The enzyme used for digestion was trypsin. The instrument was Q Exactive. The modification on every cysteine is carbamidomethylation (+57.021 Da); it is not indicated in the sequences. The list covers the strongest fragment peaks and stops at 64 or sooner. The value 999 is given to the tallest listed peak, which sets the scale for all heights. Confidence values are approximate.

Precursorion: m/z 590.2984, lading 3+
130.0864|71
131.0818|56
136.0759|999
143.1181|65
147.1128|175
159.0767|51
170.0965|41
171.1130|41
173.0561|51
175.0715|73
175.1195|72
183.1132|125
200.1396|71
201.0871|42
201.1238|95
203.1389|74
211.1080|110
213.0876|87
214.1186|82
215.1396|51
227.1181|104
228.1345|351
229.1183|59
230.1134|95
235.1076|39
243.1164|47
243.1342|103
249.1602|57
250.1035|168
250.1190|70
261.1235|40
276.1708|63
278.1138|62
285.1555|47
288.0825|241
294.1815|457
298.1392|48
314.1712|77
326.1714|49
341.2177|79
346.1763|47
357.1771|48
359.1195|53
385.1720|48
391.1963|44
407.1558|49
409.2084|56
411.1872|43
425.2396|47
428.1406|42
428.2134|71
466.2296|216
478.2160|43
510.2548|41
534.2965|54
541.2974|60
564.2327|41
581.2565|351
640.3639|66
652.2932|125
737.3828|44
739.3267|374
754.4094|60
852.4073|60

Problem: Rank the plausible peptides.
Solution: LNLEAVNYLSAN(+0.98)GDFK
Posterior probability: 99%
Could also be: n/a

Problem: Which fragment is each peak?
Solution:
  130.0864 y1-NH3
  131.0818 internal SA-CO
  136.0759 Y immonium
  143.1181 internal AV-CO
  147.1128 y1
  159.0767 internal SA
  171.1130 internal AV
  173.0561 internal N(+0.98)G
  183.1132 internal LS-H2O
  200.1396 a2
  201.0871 internal EA
  201.1238 internal LS
  211.1080 b2-NH3
  214.1186 internal VN
  215.1396 internal LE-CO
  228.1345 b2
  243.1342 internal LE
  250.1190 internal NY-CO
  276.1708 y2-H2O
  278.1138 internal NY
  285.1555 internal AVN
  288.0825 internal N(+0.98)GD
  294.1815 y2
  314.1712 internal LEA
  341.2177 b3
  357.1771 internal NLE
  359.1195 internal AN(+0.98)GD
  391.1963 y3-H2O
  409.2084 y3
  428.2134 internal NLEA
  466.2296 y4
  541.2974 b5
  564.2327 y5-NH3
  581.2565 y5
  640.3639 b6
  652.2932 y6
  737.3828 b7-NH3
  739.3267 y7
  754.4094 b7
  852.4073 y8

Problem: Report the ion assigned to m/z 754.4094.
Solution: The ion observed at m/z 754.4094 is b7. It represents the first 7 residues (LNLEAVN), charge 1+.

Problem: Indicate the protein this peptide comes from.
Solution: Galectin (A0A9L0R105), residues 202 to 217 (not unique: other genes encoding it, 6).

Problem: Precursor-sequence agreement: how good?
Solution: The mass error is +3.1 ppm, as the calculated m/z is 590.2966.

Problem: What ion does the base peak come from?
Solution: The ion Y immonium gives the peak at m/z 136.0759; it corresponds to the immonium ion of tyrosine.